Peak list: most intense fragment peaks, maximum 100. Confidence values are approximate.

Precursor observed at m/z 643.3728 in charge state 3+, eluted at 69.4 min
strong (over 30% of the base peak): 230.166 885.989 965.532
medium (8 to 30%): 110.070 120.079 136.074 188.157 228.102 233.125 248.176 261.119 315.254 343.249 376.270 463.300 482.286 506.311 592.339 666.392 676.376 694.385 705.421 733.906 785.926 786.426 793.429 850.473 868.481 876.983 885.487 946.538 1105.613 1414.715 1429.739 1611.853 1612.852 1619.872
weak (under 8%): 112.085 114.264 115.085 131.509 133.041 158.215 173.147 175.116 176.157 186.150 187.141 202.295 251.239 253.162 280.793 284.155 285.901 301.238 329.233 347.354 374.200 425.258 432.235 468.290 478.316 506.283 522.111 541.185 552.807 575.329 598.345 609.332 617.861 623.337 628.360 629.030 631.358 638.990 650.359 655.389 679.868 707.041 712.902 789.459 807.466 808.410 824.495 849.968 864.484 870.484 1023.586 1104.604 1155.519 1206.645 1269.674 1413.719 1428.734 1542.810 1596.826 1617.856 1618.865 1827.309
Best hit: [+229.1629]-LYSTIRPYLESK[+229.1629], probability 99%
Modifications: a TMT 6/10/11-plex tag on the N-terminus and a TMT 6/10/11-plex tag on K12
Molecular formula: C84[13C]8H148N18[15N]2O24
Explained intensity: 48%
Cleavages seen: 10 of 11
Protein match: RRP12-like protein (Rrp12, Q6P5B0)
Protein positions: 773-784
Order not shown by the fragments: S3-T4
Assigned peaks: 376.270 is y1 +K[+229.1629], 463.300 is y2 +S, 592.339 is y3 +E, 705.421 is y4 +L, 868.481 is y5 +Y, 965.532 is y6 +P, 617.861 is y8++ +IR, 793.429 is y11++ +YST, 343.249 is b1 +[+229.1629]-L, 506.311 is b2 +Y, 694.385 is b4 +ST, 807.466 is b5 +I, 482.286 is b6++ +R, 850.473 is y5-H2O, 1104.604 is y7-NH3, 552.807 is y7-NH3++, 575.329 is b3-H2O, 676.376 is b4-H2O, 789.459 is b5-H2O, 946.538 is b6-NH3, 1206.645 is b8-NH3, 315.254 is a1, 478.316 is a2, 666.392 is a4, 374.200 is internal PYL, 112.085 is imm(R-NH3), 136.074 is imm(Y), 230.166 is cleaved tag, 1105.613 is y7-NH3 M+1

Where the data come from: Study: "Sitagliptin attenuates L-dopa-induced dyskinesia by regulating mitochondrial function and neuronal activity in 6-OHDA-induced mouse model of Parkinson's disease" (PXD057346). Sample from Mus musculus. Experimental condition: run type: fraction series; material: striatum; mixed conditions: vehicle + L-dopa and sitagliptin + L-dopa; fraction: fraction 03. Proteolysis: trypsin. Instrument: Orbitrap Exploris 240; fragmentation: HCD.